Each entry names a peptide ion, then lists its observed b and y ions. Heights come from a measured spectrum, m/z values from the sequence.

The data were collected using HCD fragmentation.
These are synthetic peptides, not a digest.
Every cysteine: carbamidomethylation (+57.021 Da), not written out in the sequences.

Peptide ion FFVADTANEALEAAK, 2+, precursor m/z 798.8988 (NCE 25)
147.11 40 y1
218.15 60 y2
289.19 90 y3
295.14 999 b2
394.21 390 b3
418.23 110 y4
465.25 90 b4
531.31 60 y5
566.78 10 y11++
580.28 70 b5
602.30 20 y12++
602.35 80 y6
651.83 150 y13++
681.32 60 b6
725.36 40 y14++
731.39 60 y7
752.36 30 b7
845.44 250 y8
916.47 260 y9
995.45 20 b9
1017.52 270 y10
1066.48 20 b10
1132.55 529 y11
1203.59 789 y12
1302.65 400 y13
1308.61 10 b12
1449.72 10 y14

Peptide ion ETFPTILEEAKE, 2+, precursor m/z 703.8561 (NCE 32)
148.06 80 y1
231.10 250 b2
276.16 180 y2
347.19 200 y3
476.24 130 y4
515.28 509 y9++
588.81 120 y10++
605.28 260 y5
639.33 40 y11++
718.36 480 y6
831.45 260 y7
932.49 290 y8
1029.55 999 y9
1176.61 110 y10

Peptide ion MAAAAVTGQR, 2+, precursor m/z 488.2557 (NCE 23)
175.12 160 y1
203.08 519 b2
274.12 460 b3
345.16 300 b4
360.20 300 y3
387.22 170 y8++
416.20 340 b5
461.25 649 y4
515.26 170 b6
560.32 619 y5
631.35 679 y6
702.39 639 y7
773.43 999 y8
844.46 320 y9

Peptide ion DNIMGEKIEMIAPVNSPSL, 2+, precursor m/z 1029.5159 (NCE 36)
132.10 10 y1
219.13 150 y2
230.08 260 b2
316.19 999 y3
343.16 200 b3
403.22 200 y4
474.20 50 b4
517.26 60 y5
531.22 30 b5
581.27 10 b10++
660.27 80 b6
713.38 310 y7
784.42 160 y8
788.36 30 b7
901.44 100 b8
1030.49 90 b9
1161.53 60 b10
1274.61 40 b11
1345.65 50 b12

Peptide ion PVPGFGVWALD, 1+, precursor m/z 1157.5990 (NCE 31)
197.13 100 b2
247.13 40 y2
294.18 10 b3
318.17 10 y3
351.20 30 b4
498.27 80 b5
504.25 90 y4
555.29 170 b6
603.31 10 y5
654.36 240 b7
807.40 20 y7
840.44 110 b8
864.43 10 y8
911.48 170 b9
961.48 999 y9
1024.56 80 b10
1060.55 30 y10

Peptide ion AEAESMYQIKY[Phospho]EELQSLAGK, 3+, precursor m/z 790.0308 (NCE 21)
147.11 20 y1
201.09 500 b2
204.13 120 y2
272.12 120 b3
275.17 60 y3
388.26 20 y4
401.17 90 b4
475.29 120 y5
603.35 110 y6
619.24 50 b6
673.32 130 y11++
697.79 20 b11++
716.43 130 y7
729.87 70 y12++
762.31 100 b12++
793.89 50 y13++
826.83 180 b13++
845.47 110 y8
875.43 270 y14++
883.37 70 b14++
910.36 20 b8
940.95 160 y15++
947.40 60 b15++
984.46 420 y16++
990.92 20 b16++
1023.45 60 b9
1048.98 220 y17++
1082.98 50 b18++
1084.50 999 y18++
1149.02 20 y19++
1217.54 20 y10

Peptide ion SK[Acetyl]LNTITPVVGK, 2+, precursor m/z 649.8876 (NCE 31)
147.11 30 y1
204.13 210 y2
258.14 999 b2
303.20 190 y3
371.23 300 b3
402.27 20 y4
485.27 30 b4
499.32 559 y5
586.32 40 b5
600.37 320 y6
606.37 10 y11++
713.46 150 y7
814.50 190 y8
928.55 450 y9
1041.63 490 y10

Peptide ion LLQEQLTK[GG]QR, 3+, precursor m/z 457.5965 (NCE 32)
175.12 160 y1
227.18 160 b2
273.16 20 y3++
303.18 330 y2
323.69 50 y4++
355.23 90 b3
380.23 20 y5++
484.28 80 b4
545.32 559 y3
572.81 30 y8++
612.34 100 b5
629.35 80 y9++
646.36 999 y4
725.42 20 b6
759.45 430 y5
887.51 280 y6
1016.55 250 y7

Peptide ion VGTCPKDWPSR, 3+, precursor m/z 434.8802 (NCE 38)
157.10 80 b2
175.12 300 y1
180.11 10 y3++
258.14 20 b3
262.15 50 y2
359.20 350 y3
394.71 70 y6++
443.23 160 y7++
523.25 110 y8++
545.28 999 y4
602.28 50 y10++
660.31 360 y5
788.40 150 y6
885.46 609 y7
1045.49 50 y8

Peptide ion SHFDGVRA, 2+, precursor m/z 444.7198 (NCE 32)
225.10 869 b2
246.16 20 y2
372.17 60 b3
401.20 280 y7++
402.25 509 y4
487.19 20 b4
517.27 280 y5
544.22 20 b5
664.34 999 y6
801.40 10 y7

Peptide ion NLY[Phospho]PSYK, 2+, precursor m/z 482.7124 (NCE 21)
147.11 50 y1
228.13 390 b2
310.18 40 y2
397.21 20 y3
425.69 280 y6++
471.16 200 b3
494.26 809 y4
737.29 999 y5
850.37 70 y6

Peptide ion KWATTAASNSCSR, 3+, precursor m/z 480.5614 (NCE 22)
175.12 27 y1
255.11 95 y4++
262.15 108 y2
312.13 189 y5++
330.18 175 b6++
355.65 324 y6++
365.70 283 b7++
386.22 27 b3
391.17 122 y7++
409.21 162 b8++
422.18 283 y3
487.27 40 b4
509.21 675 y4
509.75 108 b10++
588.31 324 b5
623.26 716 y5
659.35 999 b6
710.29 783 y6
730.39 648 b7
781.33 230 y7
817.42 149 b8
931.46 27 b9

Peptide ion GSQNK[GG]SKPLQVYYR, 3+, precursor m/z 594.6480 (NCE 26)
145.06 100 b2
175.12 40 y1
273.12 30 b3
338.18 40 y2
364.69 20 y5++
387.16 70 b4
422.72 160 b7++
469.76 629 y7++
471.24 20 b8++
501.25 240 y3
527.79 70 b9++
533.81 150 y8++
577.32 539 y9++
591.81 80 b10++
600.31 400 y4
629.30 180 b5
641.35 50 b11++
698.39 380 y10++
716.33 170 b6
722.88 10 b12++
728.37 370 y5
755.41 999 y11++
819.44 240 y12++
841.46 110 y6
844.43 120 b7
938.51 659 y7
1054.56 10 b9
1066.60 20 y8
1153.64 20 y9